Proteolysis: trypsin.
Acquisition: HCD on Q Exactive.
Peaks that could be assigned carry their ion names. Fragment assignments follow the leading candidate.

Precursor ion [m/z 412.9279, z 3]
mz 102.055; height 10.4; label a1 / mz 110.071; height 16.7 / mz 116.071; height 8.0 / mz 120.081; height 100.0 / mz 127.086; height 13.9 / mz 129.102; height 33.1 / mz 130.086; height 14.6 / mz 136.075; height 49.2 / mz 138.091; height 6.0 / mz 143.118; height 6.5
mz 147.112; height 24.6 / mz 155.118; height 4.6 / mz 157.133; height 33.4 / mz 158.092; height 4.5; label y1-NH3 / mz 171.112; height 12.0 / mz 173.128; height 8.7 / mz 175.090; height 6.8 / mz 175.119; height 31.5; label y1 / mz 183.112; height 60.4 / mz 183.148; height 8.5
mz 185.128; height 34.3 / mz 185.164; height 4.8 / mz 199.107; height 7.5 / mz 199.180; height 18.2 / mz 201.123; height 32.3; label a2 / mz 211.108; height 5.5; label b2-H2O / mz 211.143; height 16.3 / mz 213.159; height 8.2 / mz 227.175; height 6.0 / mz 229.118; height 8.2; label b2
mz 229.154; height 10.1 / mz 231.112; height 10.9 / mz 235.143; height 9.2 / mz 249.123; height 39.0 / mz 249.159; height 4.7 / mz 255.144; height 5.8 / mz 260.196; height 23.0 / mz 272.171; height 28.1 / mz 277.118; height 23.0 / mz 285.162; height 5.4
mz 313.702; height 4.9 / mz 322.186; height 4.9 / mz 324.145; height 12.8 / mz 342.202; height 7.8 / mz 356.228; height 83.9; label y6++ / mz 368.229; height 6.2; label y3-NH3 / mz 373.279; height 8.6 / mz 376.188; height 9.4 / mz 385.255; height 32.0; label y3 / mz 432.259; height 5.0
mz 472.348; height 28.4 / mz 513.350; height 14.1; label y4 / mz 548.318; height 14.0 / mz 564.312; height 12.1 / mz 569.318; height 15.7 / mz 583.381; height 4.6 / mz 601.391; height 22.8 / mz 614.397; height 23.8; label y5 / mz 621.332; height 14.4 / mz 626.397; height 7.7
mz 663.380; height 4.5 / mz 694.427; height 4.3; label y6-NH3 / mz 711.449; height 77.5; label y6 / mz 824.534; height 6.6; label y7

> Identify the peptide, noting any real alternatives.
EVAIIPTKPLR
P(correct): 98%
Other possibilities: none